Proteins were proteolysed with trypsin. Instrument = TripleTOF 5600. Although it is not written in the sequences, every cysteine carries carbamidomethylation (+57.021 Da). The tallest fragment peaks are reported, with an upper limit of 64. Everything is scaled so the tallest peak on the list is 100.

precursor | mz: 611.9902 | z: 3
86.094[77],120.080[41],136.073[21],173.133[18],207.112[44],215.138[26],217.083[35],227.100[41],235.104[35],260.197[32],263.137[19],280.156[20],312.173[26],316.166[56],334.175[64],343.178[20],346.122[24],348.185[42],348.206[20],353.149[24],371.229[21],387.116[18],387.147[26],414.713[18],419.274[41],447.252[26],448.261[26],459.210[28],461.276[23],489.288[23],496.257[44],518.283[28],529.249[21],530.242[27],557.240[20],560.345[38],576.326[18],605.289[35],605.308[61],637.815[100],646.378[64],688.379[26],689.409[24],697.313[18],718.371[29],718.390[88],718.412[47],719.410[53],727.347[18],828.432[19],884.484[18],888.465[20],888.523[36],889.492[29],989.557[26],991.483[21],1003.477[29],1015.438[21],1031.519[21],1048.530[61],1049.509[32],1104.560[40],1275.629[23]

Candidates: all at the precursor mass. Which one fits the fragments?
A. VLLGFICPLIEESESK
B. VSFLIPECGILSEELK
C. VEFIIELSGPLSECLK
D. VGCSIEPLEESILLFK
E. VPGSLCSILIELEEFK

B fits best. Matching b and y ions: 1 for A, 10 for B, 1 for C, 0 for D and 0 for E.

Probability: 0.99
Peaks accounted for: y2+ at 260.20; y4+ at 518.28; y5+ at 605.31; y6+ at 718.39; y9+ at 1048.53; y11++ at 637.82; b3+ at 334.18; b4+ at 447.25; b5+ at 560.35; b9+ at 1003.48; y3-H2O+ at 371.23; y9-NH3+ at 1031.52; b3-H2O+ at 316.17; int. SEE at 346.12; int. LSEE at 459.21; int. SFLI at 461.28; int. PECGI at 557.24; imm(L/I) at 86.09; imm(F) at 120.08